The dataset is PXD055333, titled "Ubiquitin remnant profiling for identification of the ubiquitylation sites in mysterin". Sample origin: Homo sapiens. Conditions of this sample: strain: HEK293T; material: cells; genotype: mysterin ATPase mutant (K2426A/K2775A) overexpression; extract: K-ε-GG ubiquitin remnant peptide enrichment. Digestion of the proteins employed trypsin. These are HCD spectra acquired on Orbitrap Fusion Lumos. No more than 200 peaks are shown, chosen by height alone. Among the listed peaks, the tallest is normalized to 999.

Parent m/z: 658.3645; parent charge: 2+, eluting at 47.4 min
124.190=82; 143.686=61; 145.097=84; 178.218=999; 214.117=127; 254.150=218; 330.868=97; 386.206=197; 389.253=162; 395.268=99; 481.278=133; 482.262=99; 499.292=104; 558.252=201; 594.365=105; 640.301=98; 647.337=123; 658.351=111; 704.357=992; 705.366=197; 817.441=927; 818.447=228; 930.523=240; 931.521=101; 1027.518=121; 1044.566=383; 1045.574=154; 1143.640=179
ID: ATVNLLGEEK(gg)K 85%; or ATVNLLGEEKK(gg) 15%
The site of the modification is ambiguous.
Modifications: a diglycine remnant of ubiquitin on K10; Elemental formula: C56H98N16O20; Calculated mass: 1314.7143 Da; Species: Homo sapiens; Neutral mass: 1314.714 Da
Fragment ions (first sequence):
389.25,y2
647.34,y4
704.36,y5
817.44,y6
930.52,y7
1044.57,y8
1143.64,y9
386.21,b4
499.29,b5
254.15,b3-H2O
481.28,b5-H2O
482.26,b5-NH3
594.37,b6-H2O
145.10,a2
214.12,internal-VN
558.25,internal-GEEK(gg)
705.37,y5 isotope
818.45,y6 isotope
931.52,y7 isotope
1045.57,y8 isotope